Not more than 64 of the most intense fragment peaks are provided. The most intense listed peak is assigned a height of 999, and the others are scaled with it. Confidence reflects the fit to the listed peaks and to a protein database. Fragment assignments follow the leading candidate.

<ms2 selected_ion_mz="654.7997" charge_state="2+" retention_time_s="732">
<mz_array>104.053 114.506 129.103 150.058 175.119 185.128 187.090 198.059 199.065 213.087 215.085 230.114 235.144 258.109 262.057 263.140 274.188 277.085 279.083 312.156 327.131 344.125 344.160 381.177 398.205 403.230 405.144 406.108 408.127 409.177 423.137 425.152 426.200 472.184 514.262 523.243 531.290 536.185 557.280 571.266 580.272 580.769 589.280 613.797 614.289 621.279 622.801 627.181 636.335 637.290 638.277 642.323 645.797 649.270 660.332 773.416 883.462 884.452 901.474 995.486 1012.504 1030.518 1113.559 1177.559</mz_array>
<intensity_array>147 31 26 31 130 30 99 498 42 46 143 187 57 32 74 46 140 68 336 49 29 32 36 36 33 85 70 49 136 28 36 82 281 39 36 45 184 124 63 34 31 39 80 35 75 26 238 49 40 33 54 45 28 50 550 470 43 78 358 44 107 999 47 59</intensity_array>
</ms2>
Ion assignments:
m/z 175.119: y1 +R
m/z 274.188: y2 +V
m/z 403.230: y3 +E
m/z 531.290: y4 +Q
m/z 660.332: y5 +E
m/z 773.416: y6 +I
m/z 901.474: y7 +Q
m/z 1030.518: y8 +E
m/z 1177.559: y9 +M(+15.99)
m/z 589.280: y9^2+
m/z 279.083: b2 +MM(+15.99)
m/z 408.127: b3 +E
m/z 536.185: b4 +Q
m/z 649.270: b5 +I
m/z 514.262: y4-NH3
m/z 642.323: y5-H2O
m/z 883.462: y7-H2O
m/z 884.452: y7-NH3
m/z 1012.504: y8-H2O
m/z 1113.559: y9-CH4SO
m/z 557.280: y9-CH4SO^2+
m/z 580.272: y9-H2O^2+
m/z 580.769: y9-NH3^2+
m/z 215.085: b2-CH4SO
m/z 344.125: b3-CH4SO
m/z 472.184: b4-CH4SO
m/z 621.279: a5
m/z 622.801: p-CH4SO^2+
m/z 645.797: p-H2O^2+
m/z 230.114: int(EQ-CO)
m/z 258.109: int(EQ)
m/z 277.085: int(M(+15.99)E)
m/z 405.144: int(M(+15.99)EQ)
m/z 104.053: imm(M)
Rank 1: MM(+15.99)EQIEQEVR
P(correct): 0.98
Modified residues: oxidation on M2 | Chemical formula: C52H89N15O20S2 | Intensity explained: 72% | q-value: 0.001 | Protein: Gamma-glutamyl phosphate reductase (proA, A0A1M6FHS5) | Measured neutral mass: 1307.585 Da | Order taken from the database: none

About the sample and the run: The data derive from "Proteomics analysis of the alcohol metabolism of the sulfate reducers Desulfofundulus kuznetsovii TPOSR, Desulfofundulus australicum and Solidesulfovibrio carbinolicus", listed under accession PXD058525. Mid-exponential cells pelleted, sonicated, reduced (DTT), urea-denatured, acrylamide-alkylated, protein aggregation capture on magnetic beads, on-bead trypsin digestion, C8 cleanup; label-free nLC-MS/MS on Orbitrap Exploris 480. Conditions of this sample: organism: Desulfofundulus kuznetsovii; strain: TPOSR; material: cells; genotype: wild type; treatment: electron donor: butanol; dose: 5 mM; medium: sulfate basal medium with cobalt and vitamin B12; time: mid-exponential phase; setting: 55 °C. Proteins were proteolysed with trypsin. These are HCD spectra acquired on Orbitrap Exploris 480.